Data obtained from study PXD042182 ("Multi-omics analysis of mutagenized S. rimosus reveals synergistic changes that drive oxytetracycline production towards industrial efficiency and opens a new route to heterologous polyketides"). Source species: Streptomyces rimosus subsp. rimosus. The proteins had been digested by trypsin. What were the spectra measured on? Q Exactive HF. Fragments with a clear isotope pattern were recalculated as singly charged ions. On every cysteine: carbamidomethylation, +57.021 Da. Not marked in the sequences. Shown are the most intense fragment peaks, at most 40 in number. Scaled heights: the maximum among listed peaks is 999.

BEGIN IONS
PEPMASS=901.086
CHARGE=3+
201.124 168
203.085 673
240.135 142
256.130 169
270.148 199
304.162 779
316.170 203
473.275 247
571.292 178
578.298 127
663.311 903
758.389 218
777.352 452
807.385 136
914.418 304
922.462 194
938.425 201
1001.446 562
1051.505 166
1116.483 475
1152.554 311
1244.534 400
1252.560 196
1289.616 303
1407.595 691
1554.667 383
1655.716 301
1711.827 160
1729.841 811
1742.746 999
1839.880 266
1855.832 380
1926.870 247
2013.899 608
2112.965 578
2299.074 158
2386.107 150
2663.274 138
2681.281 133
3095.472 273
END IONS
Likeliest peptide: AMLSSVVSALSTFYQDSHNPFDER
Conf.: firm, 99%
Close rivals: n/a
Chemical formula: C118H177N31O40S; Monoisotopic mass: 2700.2490 Da; Cleavages seen: 18 of 23; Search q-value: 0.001; Source protein: Citrate synthase (gltA2, A0ABY3Z882); Specificity: one end was not made by the enzyme; Residues the ladder does not order: A1-M2, S5-V6, P20-D22, E23-R24
Annotated peaks: 201.124 is int LS | 203.085 is b2 | 304.162 is y2 | 316.170 is b3 | 571.292 is b6-H2O | 663.311 is y5 | 777.352 is y6 | 914.418 is y7 | 1001.446 is y8 | 1116.483 is y9 | 1244.534 is y10 | 1407.595 is y11 | 1554.667 is y12 | 1655.716 is y13 | 1742.746 is y14 | 1855.832 is y15 | 1926.870 is y16 | 2013.899 is y17 | 2112.965 is y18 | 2299.074 is y20 | 2386.107 is y21